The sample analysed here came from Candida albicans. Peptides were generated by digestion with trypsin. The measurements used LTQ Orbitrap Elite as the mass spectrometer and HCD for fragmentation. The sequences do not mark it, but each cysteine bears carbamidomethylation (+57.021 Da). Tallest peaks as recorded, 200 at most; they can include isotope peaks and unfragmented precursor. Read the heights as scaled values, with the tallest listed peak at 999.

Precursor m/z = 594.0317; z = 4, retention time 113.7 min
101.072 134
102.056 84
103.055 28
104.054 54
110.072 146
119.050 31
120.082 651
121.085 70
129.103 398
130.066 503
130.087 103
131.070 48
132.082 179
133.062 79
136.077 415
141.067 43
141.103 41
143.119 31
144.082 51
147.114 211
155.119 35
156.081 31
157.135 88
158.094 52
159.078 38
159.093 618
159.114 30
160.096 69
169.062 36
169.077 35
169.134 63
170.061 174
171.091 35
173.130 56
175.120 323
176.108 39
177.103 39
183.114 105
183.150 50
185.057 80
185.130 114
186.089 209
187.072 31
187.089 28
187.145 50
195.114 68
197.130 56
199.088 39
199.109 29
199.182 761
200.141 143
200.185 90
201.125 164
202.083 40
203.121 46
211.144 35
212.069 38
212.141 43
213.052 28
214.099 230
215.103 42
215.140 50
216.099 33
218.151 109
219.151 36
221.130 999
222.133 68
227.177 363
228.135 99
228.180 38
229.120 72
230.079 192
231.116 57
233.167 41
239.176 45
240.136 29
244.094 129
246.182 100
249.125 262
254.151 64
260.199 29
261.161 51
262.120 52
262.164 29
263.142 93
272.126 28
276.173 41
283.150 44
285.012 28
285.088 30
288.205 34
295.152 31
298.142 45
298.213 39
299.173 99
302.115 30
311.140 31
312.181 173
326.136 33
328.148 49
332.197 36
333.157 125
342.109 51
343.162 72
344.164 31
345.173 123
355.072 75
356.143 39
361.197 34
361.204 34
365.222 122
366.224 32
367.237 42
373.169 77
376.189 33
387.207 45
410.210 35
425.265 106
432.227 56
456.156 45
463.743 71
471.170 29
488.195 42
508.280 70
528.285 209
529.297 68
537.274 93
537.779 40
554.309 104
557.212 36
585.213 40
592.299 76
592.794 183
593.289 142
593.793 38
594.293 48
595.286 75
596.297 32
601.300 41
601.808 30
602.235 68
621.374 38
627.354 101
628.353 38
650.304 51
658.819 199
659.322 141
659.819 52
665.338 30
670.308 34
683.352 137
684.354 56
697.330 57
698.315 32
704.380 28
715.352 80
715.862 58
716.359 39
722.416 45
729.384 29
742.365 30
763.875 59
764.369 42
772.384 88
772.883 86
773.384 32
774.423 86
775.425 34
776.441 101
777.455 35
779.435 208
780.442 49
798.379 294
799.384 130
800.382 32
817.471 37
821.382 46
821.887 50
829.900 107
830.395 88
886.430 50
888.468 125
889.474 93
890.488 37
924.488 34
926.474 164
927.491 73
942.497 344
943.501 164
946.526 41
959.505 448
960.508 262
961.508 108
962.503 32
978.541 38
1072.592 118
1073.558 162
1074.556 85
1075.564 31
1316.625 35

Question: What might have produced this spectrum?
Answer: WWDNLDNLDQFKDEEIHR - firm, 99%

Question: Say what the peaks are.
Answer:
120.08: imm(F)
159.09: imm(W)
175.12: y1
798.38: y6
658.82: y10 2+
312.18: y2
926.47: y7
110.07: imm(H)
659.32: y10 2+ iso1
683.35: y5
101.07: imm(Q)
799.38: y6 iso1
345.17: a2
829.90: y13 2+
425.27: y3
554.31: y4
537.27: y8 2+
830.40: y13 2+ iso1
772.38: y12 2+
772.88: y12 2+ iso1
102.06: imm(E)
715.35: y11 2+
373.17: b2
592.30: y9-H2O 2+
343.16: int DNL
463.74: y7 2+
121.09: imm(F) iso1
160.10: imm(W) iso1
602.24: b4
763.88: y12-NH3 2+
684.35: y5 iso1
659.82: y10 2+ iso2
158.09: y1-NH3
650.30: y10-NH3 2+
821.89: y13-NH3 2+ iso1
886.43: y14 2+
821.38: y13-NH3 2+
488.20: b3
764.37: y12-NH3 2+ iso1
601.30: y9 2+
537.78: y8 2+ iso1
585.21: b4-NH3
1316.63: y10
800.38: y6 iso2
773.38: y12 2+ iso2
344.16: int DNL iso1
295.15: y2-NH3
601.81: y9 2+ iso1
665.34: y5-H2O
Likely co-fragmented peptide: ILANFVYFAK, charge 2, m/z 593.34; its peaks: y1 147.11, y2 218.15, b2 227.18, b3 298.21, y3 365.22, y4 528.29, y5 627.35, y6 774.42, y7 888.47, y8 959.51, y9 1072.59